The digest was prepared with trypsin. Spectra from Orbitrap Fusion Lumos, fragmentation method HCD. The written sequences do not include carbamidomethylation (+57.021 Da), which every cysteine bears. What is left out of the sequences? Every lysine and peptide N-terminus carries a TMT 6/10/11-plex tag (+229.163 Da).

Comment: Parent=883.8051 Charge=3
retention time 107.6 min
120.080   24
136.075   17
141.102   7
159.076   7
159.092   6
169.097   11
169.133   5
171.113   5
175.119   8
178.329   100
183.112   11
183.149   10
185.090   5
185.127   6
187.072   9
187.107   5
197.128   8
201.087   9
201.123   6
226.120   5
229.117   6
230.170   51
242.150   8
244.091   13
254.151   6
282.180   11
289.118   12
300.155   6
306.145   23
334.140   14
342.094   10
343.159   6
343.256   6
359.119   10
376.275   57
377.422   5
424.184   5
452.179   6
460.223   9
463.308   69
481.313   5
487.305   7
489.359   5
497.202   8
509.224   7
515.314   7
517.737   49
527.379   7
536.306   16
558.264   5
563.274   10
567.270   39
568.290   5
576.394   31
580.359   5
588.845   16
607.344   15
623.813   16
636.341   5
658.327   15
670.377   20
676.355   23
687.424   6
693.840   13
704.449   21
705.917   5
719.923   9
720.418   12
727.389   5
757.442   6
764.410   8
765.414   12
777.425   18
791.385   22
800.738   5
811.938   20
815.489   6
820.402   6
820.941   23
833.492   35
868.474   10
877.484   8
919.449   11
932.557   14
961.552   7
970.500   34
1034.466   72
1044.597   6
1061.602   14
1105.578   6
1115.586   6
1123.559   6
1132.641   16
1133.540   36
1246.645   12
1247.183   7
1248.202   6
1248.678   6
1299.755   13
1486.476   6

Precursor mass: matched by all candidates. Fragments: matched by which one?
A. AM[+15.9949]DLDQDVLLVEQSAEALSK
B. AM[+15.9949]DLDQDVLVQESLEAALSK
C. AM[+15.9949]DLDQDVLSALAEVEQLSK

C, sequence AM[+15.9949]DLDQDVLSALAEVEQLSK. Count of matched b and y ions: 9 for A, 10 for B and 14 for C.

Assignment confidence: 99%
Fragment matches: [(230.170, "intact tag"), (300.155, "int. AEV"), (343.159, "int. QDV"), (359.119, "int. DQD"), (376.275, "y1"), (463.308, "y2"), (563.274, "b3"), (576.394, "y3"), (676.355, "b4"), (687.424, "y4-NH3"), (704.449, "y4"), (791.385, "b5"), (815.489, "y5-H2O"), (833.492, "y5"), (919.449, "b6"), (932.557, "y6"), (1034.466, "b7"), (1061.602, "y7"), (1132.641, "y8"), (1133.540, "b8"), (1299.755, "y10-NH3")]